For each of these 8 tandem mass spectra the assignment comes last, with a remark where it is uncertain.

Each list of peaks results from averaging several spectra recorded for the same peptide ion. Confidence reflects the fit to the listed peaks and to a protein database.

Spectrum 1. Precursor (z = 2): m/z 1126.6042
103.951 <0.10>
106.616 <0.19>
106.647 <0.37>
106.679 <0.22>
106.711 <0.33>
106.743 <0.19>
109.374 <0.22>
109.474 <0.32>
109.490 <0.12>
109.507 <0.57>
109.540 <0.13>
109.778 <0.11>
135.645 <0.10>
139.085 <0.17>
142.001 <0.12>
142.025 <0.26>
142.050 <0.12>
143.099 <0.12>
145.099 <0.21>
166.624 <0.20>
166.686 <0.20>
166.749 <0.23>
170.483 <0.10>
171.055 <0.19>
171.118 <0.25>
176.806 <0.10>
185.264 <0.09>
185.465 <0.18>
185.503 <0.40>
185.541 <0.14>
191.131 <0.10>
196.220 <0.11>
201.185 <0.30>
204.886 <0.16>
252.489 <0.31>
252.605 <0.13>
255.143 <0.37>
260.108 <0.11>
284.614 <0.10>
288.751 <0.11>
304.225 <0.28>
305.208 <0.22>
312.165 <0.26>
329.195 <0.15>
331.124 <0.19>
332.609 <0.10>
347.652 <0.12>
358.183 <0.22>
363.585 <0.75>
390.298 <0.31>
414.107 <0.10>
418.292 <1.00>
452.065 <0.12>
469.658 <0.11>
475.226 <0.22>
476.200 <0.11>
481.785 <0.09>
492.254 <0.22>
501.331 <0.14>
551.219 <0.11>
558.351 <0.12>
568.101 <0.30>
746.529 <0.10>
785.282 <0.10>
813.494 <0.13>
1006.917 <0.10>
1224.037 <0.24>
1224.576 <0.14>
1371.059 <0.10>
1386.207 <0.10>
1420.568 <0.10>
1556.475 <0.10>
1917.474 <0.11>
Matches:
1. [iTRAQ8plex]-LTGITGGDQVAAAMGIYGPR - 60%
Ion assignments:
329.195 y3
492.254 y4
418.292 b1
255.143 y2-NH3
312.165 y3-NH3
475.226 y4-NH3
501.331 b2-H2O
558.351 b3-H2O
390.298 a1
305.208 cleaved tag

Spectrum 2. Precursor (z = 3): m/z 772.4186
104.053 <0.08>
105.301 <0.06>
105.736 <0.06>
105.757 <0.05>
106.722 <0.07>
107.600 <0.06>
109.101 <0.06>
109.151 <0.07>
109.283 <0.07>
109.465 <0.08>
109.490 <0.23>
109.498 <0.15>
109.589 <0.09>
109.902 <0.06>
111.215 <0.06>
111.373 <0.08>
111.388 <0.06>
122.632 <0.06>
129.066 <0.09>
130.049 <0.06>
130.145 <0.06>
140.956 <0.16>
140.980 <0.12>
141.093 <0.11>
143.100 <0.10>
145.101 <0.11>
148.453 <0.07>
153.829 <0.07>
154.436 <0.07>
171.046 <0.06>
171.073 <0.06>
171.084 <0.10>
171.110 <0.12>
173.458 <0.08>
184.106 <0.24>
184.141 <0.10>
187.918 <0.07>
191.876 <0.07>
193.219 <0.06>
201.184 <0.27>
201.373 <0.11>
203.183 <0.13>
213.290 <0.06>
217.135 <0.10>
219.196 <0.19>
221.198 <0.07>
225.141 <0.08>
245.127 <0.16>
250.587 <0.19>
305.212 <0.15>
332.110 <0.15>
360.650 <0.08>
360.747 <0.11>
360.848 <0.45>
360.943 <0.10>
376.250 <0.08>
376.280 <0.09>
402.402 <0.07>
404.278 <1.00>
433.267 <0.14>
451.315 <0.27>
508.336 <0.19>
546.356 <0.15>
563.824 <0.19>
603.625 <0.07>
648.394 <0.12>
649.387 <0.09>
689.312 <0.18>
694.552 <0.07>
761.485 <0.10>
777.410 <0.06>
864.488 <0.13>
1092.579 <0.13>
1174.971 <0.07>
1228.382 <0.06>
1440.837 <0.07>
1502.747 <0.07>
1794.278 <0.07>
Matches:
1. [iTRAQ8plex]-VPFISEDIALEC[Carbamidomethyl]EGK[iTRAQ8plex] - 90%
Calculated mass: 2314.2340 Da
Bond coverage: 6 of 14
Ion assignments:
451.315 y1
508.336 y2
404.278 b1
648.394 b3
761.485 b4
1092.579 b7
376.280 a1
332.110 int SED
689.312 int PFISED
305.212 cleaved tag
649.387 b3 iso1

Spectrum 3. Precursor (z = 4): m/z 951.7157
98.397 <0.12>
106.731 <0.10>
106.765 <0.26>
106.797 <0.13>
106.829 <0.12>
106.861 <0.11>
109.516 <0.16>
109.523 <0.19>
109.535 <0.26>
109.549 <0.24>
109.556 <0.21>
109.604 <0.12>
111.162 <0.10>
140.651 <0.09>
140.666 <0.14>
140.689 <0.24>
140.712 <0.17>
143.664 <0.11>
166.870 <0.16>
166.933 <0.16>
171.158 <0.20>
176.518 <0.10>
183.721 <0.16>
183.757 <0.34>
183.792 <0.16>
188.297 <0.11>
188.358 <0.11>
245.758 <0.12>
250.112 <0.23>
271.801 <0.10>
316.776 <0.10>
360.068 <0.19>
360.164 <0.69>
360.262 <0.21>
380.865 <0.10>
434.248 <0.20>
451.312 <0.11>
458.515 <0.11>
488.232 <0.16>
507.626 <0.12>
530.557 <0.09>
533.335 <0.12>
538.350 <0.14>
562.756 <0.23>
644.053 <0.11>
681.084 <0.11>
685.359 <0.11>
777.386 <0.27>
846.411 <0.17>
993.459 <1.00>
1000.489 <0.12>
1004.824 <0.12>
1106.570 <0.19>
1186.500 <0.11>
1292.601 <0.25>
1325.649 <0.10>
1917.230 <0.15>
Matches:
1. [iTRAQ8plex]-EVEDSELADVAAVSAGNNDEIGNMIAEAM[Oxidation]SK[iTRAQ8plex] - 80%
2. [iTRAQ8plex]-EVEDSELADVAAVSAGNNDEIGNM[Oxidation]IAEAMSK[iTRAQ8plex] - 5%
Ion assignments, assuming the first:
451.312 y1
538.350 y2
685.359 y3
434.248 b1
533.335 b2
777.386 b4
993.459 b6
1106.570 b7
1292.601 b9
846.411 b5-H2O

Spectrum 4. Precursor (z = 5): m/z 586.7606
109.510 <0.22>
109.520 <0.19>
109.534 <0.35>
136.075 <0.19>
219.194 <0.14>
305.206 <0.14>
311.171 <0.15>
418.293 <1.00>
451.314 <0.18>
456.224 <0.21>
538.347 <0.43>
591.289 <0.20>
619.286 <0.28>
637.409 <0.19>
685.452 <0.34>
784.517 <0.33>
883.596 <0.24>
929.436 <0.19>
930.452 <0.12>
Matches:
1. [iTRAQ8plex]-IPLGVVLAIPPFNYPVNLAVSK[iTRAQ8plex] - 90%
Calculated mass: 2928.7666 Da
Bond coverage: 7 of 21
Ion assignments:
451.314 y1
538.347 y2
637.409 y3
418.293 b1
685.452 b4
784.517 b5
883.596 b6
311.171 int PVN
456.224 int PPFN
619.286 int PPFNY
136.075 immonium Y
305.206 cleaved tag

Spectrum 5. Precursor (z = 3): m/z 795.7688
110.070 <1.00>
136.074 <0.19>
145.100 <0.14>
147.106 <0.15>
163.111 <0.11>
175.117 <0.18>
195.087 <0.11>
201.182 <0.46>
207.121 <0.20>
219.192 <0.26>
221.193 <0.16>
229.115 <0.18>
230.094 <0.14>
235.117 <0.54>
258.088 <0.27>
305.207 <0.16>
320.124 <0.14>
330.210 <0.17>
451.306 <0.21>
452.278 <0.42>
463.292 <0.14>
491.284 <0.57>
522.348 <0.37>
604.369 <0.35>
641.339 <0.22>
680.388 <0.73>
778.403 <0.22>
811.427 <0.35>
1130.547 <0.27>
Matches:
1. [iTRAQ8plex]-FLDMFGDVVMGIPHAK[iTRAQ8plex] - 90%
Calculated mass: 2384.2846 Da
Bond coverage: 7 of 15
Ion assignments:
451.306 y1
522.348 y2
330.210 y3 2+
452.278 b1
680.388 b3
811.427 b4
1130.547 b7
207.121 int PH-CO
229.115 int LD
235.117 int PH
320.124 int FGD
110.070 immonium H
305.207 cleaved tag

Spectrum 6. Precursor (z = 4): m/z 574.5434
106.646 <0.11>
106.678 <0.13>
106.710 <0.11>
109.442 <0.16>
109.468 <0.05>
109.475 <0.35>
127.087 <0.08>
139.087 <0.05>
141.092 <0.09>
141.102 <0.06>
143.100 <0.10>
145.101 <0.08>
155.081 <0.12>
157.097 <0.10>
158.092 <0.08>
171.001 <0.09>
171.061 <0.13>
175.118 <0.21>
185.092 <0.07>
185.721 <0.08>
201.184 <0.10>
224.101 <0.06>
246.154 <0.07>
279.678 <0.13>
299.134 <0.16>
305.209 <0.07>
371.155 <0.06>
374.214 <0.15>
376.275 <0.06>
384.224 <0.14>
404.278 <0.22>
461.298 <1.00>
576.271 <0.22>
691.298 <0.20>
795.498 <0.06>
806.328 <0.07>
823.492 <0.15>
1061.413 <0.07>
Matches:
1. [iTRAQ8plex]-VGPPPAPSGGLPGTDN[Deamidated]SDQAR - 98%
Calculated mass: 2294.1446 Da
Bond coverage: 9 of 20
Ion assignments:
175.118 y1
246.154 y2
374.214 y3
576.271 y5
691.298 y6
806.328 y7
404.278 b1
461.298 b2
823.492 b6
158.092 y1-NH3
795.498 a6
127.087 int GP-CO
155.081 int GP
157.097 int PS-CO
185.092 int PS
299.134 int PSGG
371.155 int PGTD
305.209 cleaved tag

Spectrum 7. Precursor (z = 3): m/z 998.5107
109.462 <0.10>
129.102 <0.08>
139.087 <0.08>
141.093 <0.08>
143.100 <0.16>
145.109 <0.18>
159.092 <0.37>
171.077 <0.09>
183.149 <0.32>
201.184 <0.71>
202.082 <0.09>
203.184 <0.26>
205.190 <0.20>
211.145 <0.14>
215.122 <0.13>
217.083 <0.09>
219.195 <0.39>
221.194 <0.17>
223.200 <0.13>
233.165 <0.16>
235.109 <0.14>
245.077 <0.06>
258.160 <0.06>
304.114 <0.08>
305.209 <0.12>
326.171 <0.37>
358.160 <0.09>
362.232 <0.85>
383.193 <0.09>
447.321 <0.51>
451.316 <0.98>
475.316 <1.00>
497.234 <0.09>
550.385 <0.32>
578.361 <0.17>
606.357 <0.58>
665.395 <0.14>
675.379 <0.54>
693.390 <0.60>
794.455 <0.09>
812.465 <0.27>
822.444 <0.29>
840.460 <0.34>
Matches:
1. [iTRAQ8plex]-GLMSFPLDGNNSTDFIEDWVK[iTRAQ8plex] - 90%
Calculated mass: 2992.5102 Da
Bond coverage: 7 of 20
Ion assignments:
451.316 y1
550.385 y2
362.232 b1
475.316 b2
606.357 b3
693.390 b4
840.460 b5
675.379 b4-H2O
822.444 b5-H2O
447.321 a2
578.361 a3
665.395 a4
812.465 a5
183.149 int PL-CO
202.082 int NS
211.145 int PL
217.083 int TD
235.109 int SF
245.077 int ED
304.114 int STD
326.171 int PLD
358.160 int IED
383.193 int PLDG
497.234 int PLDGN
159.092 immonium W
305.209 cleaved tag

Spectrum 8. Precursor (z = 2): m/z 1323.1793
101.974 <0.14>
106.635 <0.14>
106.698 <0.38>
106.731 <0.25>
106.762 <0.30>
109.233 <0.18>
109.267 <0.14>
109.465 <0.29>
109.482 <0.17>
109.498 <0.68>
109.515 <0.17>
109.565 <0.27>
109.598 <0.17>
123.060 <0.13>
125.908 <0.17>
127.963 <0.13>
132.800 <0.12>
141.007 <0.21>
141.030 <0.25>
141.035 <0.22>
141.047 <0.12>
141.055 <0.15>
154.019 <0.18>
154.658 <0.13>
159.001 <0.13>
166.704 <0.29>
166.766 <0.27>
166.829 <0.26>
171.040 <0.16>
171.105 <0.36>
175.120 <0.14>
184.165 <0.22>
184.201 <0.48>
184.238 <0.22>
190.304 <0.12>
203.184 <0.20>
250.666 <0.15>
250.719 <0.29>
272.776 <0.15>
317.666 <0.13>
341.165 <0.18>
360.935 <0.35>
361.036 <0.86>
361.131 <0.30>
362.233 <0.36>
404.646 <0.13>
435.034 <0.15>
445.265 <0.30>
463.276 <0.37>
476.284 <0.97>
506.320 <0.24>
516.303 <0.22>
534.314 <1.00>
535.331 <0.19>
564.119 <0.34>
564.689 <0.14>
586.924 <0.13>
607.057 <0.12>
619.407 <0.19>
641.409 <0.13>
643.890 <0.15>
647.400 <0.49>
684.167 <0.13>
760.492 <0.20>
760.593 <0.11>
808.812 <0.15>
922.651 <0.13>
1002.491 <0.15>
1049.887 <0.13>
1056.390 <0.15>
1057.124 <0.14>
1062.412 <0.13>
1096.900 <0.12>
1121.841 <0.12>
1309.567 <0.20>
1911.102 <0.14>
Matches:
1. [iTRAQ8plex]-GTAILNTVFDSYGPWAGDISTR - 90%
Calculated mass: 2644.3440 Da
Bond coverage: 9 of 21
Ion assignments:
175.120 y1
476.284 y4
1002.491 y9
1309.567 y12
362.233 b1
463.276 b2
534.314 b3
647.400 b4
760.492 b5
445.265 b2-H2O
516.303 b3-H2O
506.320 a3
619.407 a4
341.165 int GPW

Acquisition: This sample is of Arabidopsis thaliana origin. MS2 fragmentation method: HCD.